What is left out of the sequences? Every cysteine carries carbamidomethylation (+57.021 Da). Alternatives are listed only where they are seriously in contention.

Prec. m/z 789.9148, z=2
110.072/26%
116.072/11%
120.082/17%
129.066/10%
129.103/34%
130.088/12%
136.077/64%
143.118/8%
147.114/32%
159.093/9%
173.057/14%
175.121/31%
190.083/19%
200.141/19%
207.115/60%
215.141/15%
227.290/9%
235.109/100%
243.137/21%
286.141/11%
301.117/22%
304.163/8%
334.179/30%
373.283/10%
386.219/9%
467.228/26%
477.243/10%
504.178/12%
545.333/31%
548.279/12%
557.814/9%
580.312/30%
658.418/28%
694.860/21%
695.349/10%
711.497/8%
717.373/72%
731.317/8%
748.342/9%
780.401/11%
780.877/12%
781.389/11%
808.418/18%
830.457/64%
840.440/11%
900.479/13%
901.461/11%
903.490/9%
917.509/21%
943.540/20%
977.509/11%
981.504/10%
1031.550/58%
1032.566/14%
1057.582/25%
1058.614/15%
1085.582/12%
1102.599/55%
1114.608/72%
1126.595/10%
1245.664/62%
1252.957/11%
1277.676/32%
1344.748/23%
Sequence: AYVE[Methyl]ANQMLGDLIK, good
Modified residues: methylation on E4
Chemical formula: C70H115N17O22S
Monoisotopic mass: 1577.8123 Da
Precursor mass error: +1.7 ppm
Explained intensity: 48%
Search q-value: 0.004
Precursor neutral mass: 1577.815 Da
Assignments:
110.072/26% [n/a]
116.072/11% [n/a]
120.082/17% [n/a]
129.066/10% [n/a]
129.103/34% [y1-H2O]
130.088/12% [y1-NH3]
136.077/64% [Y immonium]
143.118/8% [n/a]
147.114/32% [y1]
159.093/9% [n/a]
173.057/14% [internal GD]
175.121/31% [n/a]
190.083/19% [n/a]
200.141/19% [n/a]
207.115/60% [a2]
215.141/15% [internal VE[Methyl]-CO]
227.290/9% [n/a]
235.109/100% [b2]
243.137/21% [internal VE[Methyl]]
286.141/11% [internal LGD]
301.117/22% [n/a]
304.163/8% [n/a]
334.179/30% [b3]
373.283/10% [y3]
386.219/9% [n/a]
467.228/26% [n/a]
477.243/10% [b4]
504.178/12% [n/a]
545.333/31% [y5]
548.279/12% [b5]
557.814/9% [n/a]
580.312/30% [n/a]
658.418/28% [y6]
694.860/21% [n/a]
695.349/10% [n/a]
711.497/8% [n/a]
717.373/72% [n/a]
731.317/8% [n/a]
748.342/9% [n/a]
780.401/11% [n/a]
780.877/12% [n/a]
781.389/11% [n/a]
808.418/18% [n/a]
830.457/64% [n/a]
840.440/11% [n/a]
900.479/13% [n/a]
901.461/11% [n/a]
903.490/9% [n/a]
917.509/21% [y8]
943.540/20% [n/a]
977.509/11% [n/a]
981.504/10% [n/a]
1031.550/58% [y9]
1032.566/14% [n/a]
1057.582/25% [n/a]
1058.614/15% [n/a]
1085.582/12% [y10-NH3]
1102.599/55% [y10]
1114.608/72% [n/a]
1126.595/10% [n/a]
1245.664/62% [y11]
1252.957/11% [n/a]
1277.676/32% [n/a]
1344.748/23% [y12]

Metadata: The sample was taken from Homo sapiens. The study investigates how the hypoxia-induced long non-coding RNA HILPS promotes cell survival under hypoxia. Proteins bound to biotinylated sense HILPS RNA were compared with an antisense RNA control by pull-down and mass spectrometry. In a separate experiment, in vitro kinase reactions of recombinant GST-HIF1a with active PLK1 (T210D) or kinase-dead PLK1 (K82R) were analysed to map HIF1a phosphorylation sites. Recorded for this sample: material: RNA pull-down eluate; treatment: bait: biotinylated antisense HILPS RNA (control). The proteins had been digested by trypsin. Spectra from Q Exactive, fragmentation method HCD.